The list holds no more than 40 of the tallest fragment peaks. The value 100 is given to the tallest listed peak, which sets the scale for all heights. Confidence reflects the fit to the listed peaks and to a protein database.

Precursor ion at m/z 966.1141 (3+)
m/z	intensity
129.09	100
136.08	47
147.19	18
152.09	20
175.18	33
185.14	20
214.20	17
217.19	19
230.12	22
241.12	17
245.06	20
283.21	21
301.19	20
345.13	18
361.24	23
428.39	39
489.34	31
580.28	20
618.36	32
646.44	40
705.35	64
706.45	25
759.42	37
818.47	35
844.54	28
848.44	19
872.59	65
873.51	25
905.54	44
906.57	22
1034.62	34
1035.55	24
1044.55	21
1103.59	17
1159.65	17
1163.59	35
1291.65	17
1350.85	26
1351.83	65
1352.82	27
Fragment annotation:
129.09 a1+
872.59 b7+
705.35 y5+
905.54 y7+
646.44 b5+ or y10++
759.42 b6+
1163.59 y9+
818.47 y6+
1034.62 y8+
175.18 y1+
618.36 y4+
489.34 y3+
844.54 a7+
706.45 y5+ iso1
873.51 b7+ iso1
1035.55 y8+ iso1
361.24 y2+
906.57 y7+ iso1
1044.55 b9+
580.28 b10++
1159.65 b10+
1291.65 y10+
Likeliest peptide: RVFNELIGDDESETQEESLSEQWR
How sure: 0.99
Chemical formula: C122H186N34O48
Theoretical neutral mass: 2895.3159 Da
Share of listed intensity explained: 63%
Protein: Bifunctional glutamine synthetase adenylyltransferase/adenylyl-removing enzyme (glnE, Q8XBM3)
Precursor neutral mass: 2895.320 Da
Order not shown by the fragments: R1-L6, G8-D9, E11-T14

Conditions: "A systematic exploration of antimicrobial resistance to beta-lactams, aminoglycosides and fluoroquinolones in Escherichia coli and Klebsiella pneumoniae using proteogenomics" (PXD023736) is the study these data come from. The specimen is from Escherichia coli. Sample details: material: cell pellet; medium: Mueller-Hinton II broth; time: overnight culture. The protease here was trypsin. Data were collected with HCD fragmentation on Orbitrap Fusion Lumos. Fragments were measured at unit resolution, so match them within 0.5 m/z.